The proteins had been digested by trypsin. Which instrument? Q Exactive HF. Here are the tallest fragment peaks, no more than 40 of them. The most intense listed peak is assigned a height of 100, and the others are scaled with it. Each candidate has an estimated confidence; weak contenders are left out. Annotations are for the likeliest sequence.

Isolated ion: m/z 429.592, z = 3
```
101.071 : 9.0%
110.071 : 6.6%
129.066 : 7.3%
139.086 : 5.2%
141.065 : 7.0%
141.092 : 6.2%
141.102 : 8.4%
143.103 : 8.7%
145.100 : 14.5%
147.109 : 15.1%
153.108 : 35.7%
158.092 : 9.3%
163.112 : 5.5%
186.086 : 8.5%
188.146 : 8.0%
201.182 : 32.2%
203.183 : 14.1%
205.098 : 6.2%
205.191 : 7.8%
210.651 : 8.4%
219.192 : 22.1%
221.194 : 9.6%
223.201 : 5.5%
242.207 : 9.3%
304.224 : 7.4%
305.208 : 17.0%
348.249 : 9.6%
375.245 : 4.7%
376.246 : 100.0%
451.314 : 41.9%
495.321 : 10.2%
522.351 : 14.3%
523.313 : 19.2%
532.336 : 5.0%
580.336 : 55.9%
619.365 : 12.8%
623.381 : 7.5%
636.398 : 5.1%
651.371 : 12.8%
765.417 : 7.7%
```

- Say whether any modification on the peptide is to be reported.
  Yes, the peptide bears an iTRAQ 8-plex tag on the N-terminus and an iTRAQ 8-plex tag on K7.

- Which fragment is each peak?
  b1 at 376.246; b3 at 580.336; y1 at 451.314; b2 at 523.313; tag ion at 305.208; y2 at 522.351; y3-NH3 at 619.365; b4 at 651.371; a2 at 495.321; a1 at 348.249; internal-AN-CO at 158.092; internal-GA-CO at 101.071; internal-AN at 186.086; b5 at 765.417; a4 at 623.381; internal-GA at 129.066; y3 at 636.398

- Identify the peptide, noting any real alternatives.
  [+304.2054]-AFGANAK[+304.2054] - 99%

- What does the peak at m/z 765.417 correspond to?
  m/z 765.417 is due to b5, that is, the first 5 residues (AFGAN), charge 1+.